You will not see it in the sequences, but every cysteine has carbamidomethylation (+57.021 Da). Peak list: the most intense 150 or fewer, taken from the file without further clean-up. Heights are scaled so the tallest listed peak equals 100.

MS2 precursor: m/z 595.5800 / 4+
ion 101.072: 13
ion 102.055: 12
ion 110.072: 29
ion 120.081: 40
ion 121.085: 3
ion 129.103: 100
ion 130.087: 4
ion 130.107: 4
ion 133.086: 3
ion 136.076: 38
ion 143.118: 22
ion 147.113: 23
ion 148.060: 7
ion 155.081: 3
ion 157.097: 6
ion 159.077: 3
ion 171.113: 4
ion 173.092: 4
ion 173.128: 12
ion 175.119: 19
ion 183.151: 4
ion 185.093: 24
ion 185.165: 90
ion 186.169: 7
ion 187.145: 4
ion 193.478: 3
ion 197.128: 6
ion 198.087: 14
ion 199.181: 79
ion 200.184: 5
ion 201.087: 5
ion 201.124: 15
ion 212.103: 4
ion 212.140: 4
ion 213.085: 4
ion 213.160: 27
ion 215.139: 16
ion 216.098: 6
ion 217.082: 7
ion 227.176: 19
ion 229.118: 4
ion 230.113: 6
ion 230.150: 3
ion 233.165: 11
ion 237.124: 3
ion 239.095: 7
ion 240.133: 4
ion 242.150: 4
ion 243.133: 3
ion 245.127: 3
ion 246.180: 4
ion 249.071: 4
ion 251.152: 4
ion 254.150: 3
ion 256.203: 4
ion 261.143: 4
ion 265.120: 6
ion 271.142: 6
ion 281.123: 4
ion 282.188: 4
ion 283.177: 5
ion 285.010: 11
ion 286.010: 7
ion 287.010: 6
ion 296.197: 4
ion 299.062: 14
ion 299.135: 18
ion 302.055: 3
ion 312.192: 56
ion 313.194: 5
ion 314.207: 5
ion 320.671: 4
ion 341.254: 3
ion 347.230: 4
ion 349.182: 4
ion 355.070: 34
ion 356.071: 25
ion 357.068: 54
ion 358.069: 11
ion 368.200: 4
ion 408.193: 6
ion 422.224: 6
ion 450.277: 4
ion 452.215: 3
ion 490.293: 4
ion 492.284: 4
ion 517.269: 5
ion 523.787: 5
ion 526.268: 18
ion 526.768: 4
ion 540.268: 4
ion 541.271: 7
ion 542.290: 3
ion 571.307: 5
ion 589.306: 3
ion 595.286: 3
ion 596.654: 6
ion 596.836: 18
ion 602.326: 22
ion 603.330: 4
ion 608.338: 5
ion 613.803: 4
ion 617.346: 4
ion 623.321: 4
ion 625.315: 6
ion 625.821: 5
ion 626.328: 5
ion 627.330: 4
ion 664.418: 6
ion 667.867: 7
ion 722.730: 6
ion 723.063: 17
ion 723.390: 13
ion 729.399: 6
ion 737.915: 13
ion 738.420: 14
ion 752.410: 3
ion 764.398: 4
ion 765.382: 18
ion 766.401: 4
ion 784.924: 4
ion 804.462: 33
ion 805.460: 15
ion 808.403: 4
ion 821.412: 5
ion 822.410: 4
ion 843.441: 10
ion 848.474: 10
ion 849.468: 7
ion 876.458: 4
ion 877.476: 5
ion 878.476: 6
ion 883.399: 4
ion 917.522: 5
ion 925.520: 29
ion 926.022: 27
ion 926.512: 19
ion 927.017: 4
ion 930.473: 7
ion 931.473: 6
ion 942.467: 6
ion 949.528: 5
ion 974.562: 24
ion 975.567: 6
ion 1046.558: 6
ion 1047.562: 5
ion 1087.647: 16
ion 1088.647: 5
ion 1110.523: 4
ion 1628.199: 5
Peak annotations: 147.113 is y1, 246.180 is y2, 347.230 is y3, 608.338 is y5, 804.462 is y7, 974.562 is y9, 1087.647 is y10, 784.924 is y15++, 877.476 is y17++, 723.063 is y22+++, 213.160 is b2, 925.520 is b11, 129.103 is y1-H2O, 130.087 is y1-NH3, 450.277 is y8-H2O++, 1046.558 is y21-H2O++, 185.165 is a2, 198.087 is internal-GGT-H2O, 216.098 is internal-GGT, 283.177 is internal-PGK, 110.072 is imm H, 120.081 is imm F, 121.085 is imm F 13C, 130.107 is y1-H2O 13C, 186.169 is a2 13C, 805.460 is y7 13C, 975.567 is y9 13C, 1088.647 is y10 13C
Suggested sequence: LVGGTTPGKGGQ(deam)THLGLPVFNTVK (fairly high, 90%)
PTMs: deamidation on Q12 | Calculated mass: 2378.2958 Da | Mass error: -2.1 ppm | Share of listed intensity explained: 32% | Cleavages seen: 11 of 23

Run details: Taxonomy: Homo sapiens. Experimental condition: material: peripheral blood mononuclear cells; treatment: inflammatory stimulation plus dexamethasone; extract: cytoplasmic proteins. The digestion used trypsin. For these spectra the fragmentation method was HCD.